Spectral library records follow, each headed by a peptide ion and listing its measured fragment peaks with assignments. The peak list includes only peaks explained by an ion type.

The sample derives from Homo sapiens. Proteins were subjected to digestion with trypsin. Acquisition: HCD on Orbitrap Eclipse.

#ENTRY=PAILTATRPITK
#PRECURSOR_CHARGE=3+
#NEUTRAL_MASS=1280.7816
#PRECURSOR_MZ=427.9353
129.102 = 3076 = y1-H2O
130.087 = 1870 = y1-NH3
141.102 = 5601 = a2
147.113 = 3000 = y1
157.134 = 5571 = internal-AI-CO
169.097 = 5796 = b2
185.129 = 2327 = internal-AI
187.144 = 1726 = internal-LT-CO
197.129 = 1240 = internal-LT-H2O
199.181 = 3716 = internal-IL-CO
215.140 = 2250 = internal-LT
227.175 = 1401 = internal-IL
248.160 = 1027 = y2
282.182 = 2291 = b3
412.757 = 1221 = b8^2
444.272 = 2954 = y8^2
491.812 = 911 = y9-H2O^2
500.815 = 4163 = y9^2
641.399 = 3982 = precursor^2
715.447 = 3184 = y6
786.486 = 5244 = y7
887.533 = 10000 = y8
1000.617 = 3650 = y9
How sure: high

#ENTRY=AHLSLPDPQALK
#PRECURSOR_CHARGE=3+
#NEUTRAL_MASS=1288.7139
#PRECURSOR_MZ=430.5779
110.071 = 1537 = immonium H
129.102 = 1861 = y1-H2O
130.086 = 962 = y1-NH3
147.113 = 1461 = y1
209.104 = 6514 = b2
260.197 = 1000 = y2
278.678 = 1348 = y5^2
297.157 = 5028 = internal-PQA
322.189 = 4311 = b3
331.236 = 2074 = y3
391.210 = 5450 = b4-H2O
409.221 = 3154 = b4
410.238 = 2142 = internal-PQAL
459.293 = 968 = y4
494.311 = 1027 = a5
504.296 = 4479 = b5-H2O
522.306 = 3623 = b5
556.347 = 10000 = y5
671.378 = 1167 = y6
768.428 = 1366 = y7
How sure: high